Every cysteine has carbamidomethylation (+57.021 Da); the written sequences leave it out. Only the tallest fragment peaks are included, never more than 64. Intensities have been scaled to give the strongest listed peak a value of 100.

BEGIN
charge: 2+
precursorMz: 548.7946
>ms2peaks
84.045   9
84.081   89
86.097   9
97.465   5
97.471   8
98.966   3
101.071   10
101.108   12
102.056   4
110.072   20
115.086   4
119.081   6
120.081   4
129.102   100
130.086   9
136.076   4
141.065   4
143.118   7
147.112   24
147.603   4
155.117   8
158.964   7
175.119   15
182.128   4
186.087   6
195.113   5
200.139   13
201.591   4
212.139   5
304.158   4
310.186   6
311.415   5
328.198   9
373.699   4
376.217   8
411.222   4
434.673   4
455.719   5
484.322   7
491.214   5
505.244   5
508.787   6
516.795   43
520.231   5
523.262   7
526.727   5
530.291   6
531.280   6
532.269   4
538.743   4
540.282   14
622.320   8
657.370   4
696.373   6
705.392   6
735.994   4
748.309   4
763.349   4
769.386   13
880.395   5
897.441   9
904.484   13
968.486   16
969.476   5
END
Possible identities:
* KAQFVM[Oxidation]TQK (prob. 99%)
Theoretical neutral mass: 1095.5747 Da
Precursor error: -0.0 ppm
Matched intensity: 66%
Protein: Telomere length regulation protein TEL2 homolog (TELO2, Q9Y4R8)
Residues: 294-302
Precursor neutral mass: 1095.575 Da
Residues whose order the peaks leave open: T7-Q8
Matched peaks:
y1: 147.112
y3: 376.217
y4: 523.262
y5: 622.320
y6: 769.386
y7: 897.441
y8: 968.486
b2: 200.139
b3: 328.198
y1-H2O: 129.102
y1-NH3: 130.086
y4-H2O: 505.244
y6-CH4SO: 705.392
y8-CH4SO: 904.484
b2-H2O: 182.128
b3-H2O: 310.186
b6-CH4SO: 657.370
a1: 101.108
prec-CH4SO^2: 516.795
prec-NH3^2: 540.282
imm. Q-NH3: 84.045
imm. K-NH3: 84.081
imm. Q: 101.071
imm. F: 120.081
y8 13C: 969.476

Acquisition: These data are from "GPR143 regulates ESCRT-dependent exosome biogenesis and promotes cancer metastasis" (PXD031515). The sample originates from Homo sapiens. The peptides were measured on Q Exactive.